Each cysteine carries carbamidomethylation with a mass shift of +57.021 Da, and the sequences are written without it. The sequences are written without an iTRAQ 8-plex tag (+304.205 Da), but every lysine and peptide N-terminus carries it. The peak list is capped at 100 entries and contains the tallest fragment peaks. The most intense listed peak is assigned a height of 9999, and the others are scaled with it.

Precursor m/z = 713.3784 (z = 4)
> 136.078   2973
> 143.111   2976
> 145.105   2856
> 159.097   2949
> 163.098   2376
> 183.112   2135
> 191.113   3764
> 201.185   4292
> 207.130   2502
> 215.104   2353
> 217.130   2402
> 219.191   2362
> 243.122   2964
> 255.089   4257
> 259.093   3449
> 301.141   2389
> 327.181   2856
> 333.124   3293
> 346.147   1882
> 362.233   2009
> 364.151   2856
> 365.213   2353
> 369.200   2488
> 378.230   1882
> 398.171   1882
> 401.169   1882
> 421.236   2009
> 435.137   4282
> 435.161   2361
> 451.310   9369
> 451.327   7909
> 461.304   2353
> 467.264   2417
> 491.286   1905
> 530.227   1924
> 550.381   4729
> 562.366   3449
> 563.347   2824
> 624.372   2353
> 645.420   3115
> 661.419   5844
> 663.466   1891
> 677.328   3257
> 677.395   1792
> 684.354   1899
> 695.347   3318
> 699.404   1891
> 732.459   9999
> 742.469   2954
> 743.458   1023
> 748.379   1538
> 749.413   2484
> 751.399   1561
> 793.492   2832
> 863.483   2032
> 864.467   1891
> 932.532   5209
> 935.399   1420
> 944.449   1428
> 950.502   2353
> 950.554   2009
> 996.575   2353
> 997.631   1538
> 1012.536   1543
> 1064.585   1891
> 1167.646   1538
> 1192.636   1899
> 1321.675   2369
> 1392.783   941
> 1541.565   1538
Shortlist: {"GVTVAMSLEEAYEAVDSMLVK": "near certain, 99%"}
Formula: C111[13C]14H208N28[15N]2O40S2
Mass error: -6.0 ppm
Intensity explained: 29%
Measured neutral mass: 2849.484 Da
Order not fixed by the main ion series: T3-V4, S7-E9, A11-V15, D16-M18
Annotated peaks:
- b5, 732.459
- y1, 451.310
- b4, 661.419
- b7-H2O, 932.532
- y2, 550.381
- imm. Y, 136.078
- internal-EAY, 364.151
- b10, 1321.675
- b2, 461.304
- y6, 996.575
- b6, 863.483
- b1, 362.233
- b9, 1192.636
- y3, 663.466

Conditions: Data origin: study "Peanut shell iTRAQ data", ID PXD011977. In terms of species, the sample is from Arachis hypogaea. Sample details: run type: fraction series; material: shell; extract: high-pH reversed-phase peptide fraction; itraq channels: mixed treatment conditions. The digesting enzyme was trypsin. Mass spectrometer: TripleTOF 5600.